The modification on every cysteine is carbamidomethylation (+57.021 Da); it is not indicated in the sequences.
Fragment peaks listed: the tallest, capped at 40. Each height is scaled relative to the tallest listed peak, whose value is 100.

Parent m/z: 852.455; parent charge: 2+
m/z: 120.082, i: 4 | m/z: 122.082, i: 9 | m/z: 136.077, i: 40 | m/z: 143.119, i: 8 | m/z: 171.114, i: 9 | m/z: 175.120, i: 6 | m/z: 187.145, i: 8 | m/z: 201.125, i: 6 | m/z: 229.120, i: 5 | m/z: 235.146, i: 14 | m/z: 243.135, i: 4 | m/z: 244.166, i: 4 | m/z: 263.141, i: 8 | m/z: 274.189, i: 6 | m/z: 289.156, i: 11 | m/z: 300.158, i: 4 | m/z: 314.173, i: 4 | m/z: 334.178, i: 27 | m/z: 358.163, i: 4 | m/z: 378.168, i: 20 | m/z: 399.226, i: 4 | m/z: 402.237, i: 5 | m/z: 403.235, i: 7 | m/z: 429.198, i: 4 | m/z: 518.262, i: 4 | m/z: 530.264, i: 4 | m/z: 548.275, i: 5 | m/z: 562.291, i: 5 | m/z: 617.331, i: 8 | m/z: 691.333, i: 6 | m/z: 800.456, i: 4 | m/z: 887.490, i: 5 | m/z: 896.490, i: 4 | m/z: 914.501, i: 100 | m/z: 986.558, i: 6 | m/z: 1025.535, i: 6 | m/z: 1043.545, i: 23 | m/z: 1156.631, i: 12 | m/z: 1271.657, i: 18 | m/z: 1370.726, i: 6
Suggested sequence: AVYVDLEPTVVDEVR
Conf.: firm
Modifications: none; Chemical formula: C76H122N18O26; Intensity explained: 82%; Cleavages seen: 11 of 14; Measured neutral mass: 1702.895 Da
Peak identities: 914.501 -> y8 | 136.077 -> immonium Y | 334.178 -> b3 | 1043.545 -> y9 | 378.168 -> YVD internal | 1271.657 -> y11 | 235.146 -> VY-CO internal | 1156.631 -> y10 | 171.114 -> b2 | 263.141 -> VY internal | 143.119 -> a2 | 617.331 -> y5 | 403.235 -> y3 | 274.189 -> y2 | 201.125 -> TV internal | 175.120 -> y1 | 1025.535 -> y9-H2O | 1370.726 -> y12 | 229.120 -> DL internal | 548.275 -> b5 | 358.163 -> DLE internal | 518.262 -> y4 | 243.135 -> LE internal | 314.173 -> VVD internal | 530.264 -> b5-H2O | 896.490 -> y8-H2O

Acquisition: Species listed for the study: Ixodes scapularis and Oryctolagus cuniculus. Sample conditions: extract: urea protein extract, trypsin digest. Protein cleavage by trypsin. Which instrument? Q Exactive HF.